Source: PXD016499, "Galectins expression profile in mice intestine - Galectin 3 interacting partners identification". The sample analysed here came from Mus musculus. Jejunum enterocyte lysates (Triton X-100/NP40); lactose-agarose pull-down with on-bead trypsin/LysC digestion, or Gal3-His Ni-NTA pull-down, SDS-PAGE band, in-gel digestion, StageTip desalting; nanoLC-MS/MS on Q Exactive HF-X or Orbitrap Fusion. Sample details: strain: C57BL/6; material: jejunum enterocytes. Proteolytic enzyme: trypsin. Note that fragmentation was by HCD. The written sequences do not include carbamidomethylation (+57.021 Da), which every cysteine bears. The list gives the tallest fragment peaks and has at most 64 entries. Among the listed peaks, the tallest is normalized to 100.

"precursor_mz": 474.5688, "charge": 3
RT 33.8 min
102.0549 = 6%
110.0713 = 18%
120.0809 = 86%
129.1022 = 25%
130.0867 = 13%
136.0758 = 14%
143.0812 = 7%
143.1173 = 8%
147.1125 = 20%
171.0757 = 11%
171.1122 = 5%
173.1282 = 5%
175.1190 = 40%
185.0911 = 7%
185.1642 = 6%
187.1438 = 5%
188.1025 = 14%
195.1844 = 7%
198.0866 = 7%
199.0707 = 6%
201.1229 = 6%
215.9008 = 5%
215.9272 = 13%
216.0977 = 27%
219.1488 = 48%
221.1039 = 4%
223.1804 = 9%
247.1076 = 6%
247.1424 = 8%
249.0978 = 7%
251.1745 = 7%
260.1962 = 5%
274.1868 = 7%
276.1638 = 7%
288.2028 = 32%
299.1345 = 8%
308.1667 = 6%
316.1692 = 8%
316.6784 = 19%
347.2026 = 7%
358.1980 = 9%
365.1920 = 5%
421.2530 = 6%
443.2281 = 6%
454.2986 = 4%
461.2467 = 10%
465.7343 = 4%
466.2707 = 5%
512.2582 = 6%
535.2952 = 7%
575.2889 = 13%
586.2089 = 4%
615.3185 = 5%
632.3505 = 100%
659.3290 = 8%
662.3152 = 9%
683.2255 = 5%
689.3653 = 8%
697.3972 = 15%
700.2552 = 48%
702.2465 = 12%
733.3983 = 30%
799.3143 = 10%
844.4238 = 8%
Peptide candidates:
1. AVHGFFTSNNATR - 99%
Explained intensity: 26%; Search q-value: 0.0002; Protein: 26S proteasome non-ATPase regulatory subunit 3 (Psmd3, P14685); Residues the ladder does not order: A1-V2
Fragment assignments:
102.0549 = 6% n/a
110.0713 = 18% immonium H
120.0809 = 86% immonium F
129.1022 = 25% n/a
130.0867 = 13% n/a
136.0758 = 14% n/a
143.0812 = 7% n/a
143.1173 = 8% a2
147.1125 = 20% n/a
171.0757 = 11% n/a
171.1122 = 5% b2
173.1282 = 5% n/a
175.1190 = 40% y1
185.0911 = 7% n/a
185.1642 = 6% n/a
187.1438 = 5% n/a
188.1025 = 14% n/a
195.1844 = 7% n/a
198.0866 = 7% n/a
199.0707 = 6% n/a
201.1229 = 6% n/a
215.9008 = 5% n/a
215.9272 = 13% n/a
216.0977 = 27% n/a
219.1488 = 48% n/a
221.1039 = 4% n/a
223.1804 = 9% n/a
247.1076 = 6% n/a
247.1424 = 8% n/a
249.0978 = 7% n/a
251.1745 = 7% n/a
260.1962 = 5% n/a
274.1868 = 7% n/a
276.1638 = 7% y2
288.2028 = 32% n/a
299.1345 = 8% n/a
308.1667 = 6% b3
316.1692 = 8% n/a
316.6784 = 19% n/a
347.2026 = 7% y3
358.1980 = 9% n/a
365.1920 = 5% b4
421.2530 = 6% n/a
443.2281 = 6% y4-H2O
454.2986 = 4% n/a
461.2467 = 10% y4
465.7343 = 4% n/a
466.2707 = 5% n/a
512.2582 = 6% b5
535.2952 = 7% n/a
575.2889 = 13% y5
586.2089 = 4% n/a
615.3185 = 5% n/a
632.3505 = 100% n/a
659.3290 = 8% b6
662.3152 = 9% y6
683.2255 = 5% n/a
689.3653 = 8% n/a
697.3972 = 15% n/a
700.2552 = 48% n/a
702.2465 = 12% n/a
733.3983 = 30% n/a
799.3143 = 10% n/a
844.4238 = 8% n/a
Likely interfering peptide: NTTPNFVR [z=2] - b2 216.0977; y2 274.1868; y3 421.2530; y4 535.2952; y5 632.3505; y6 733.3983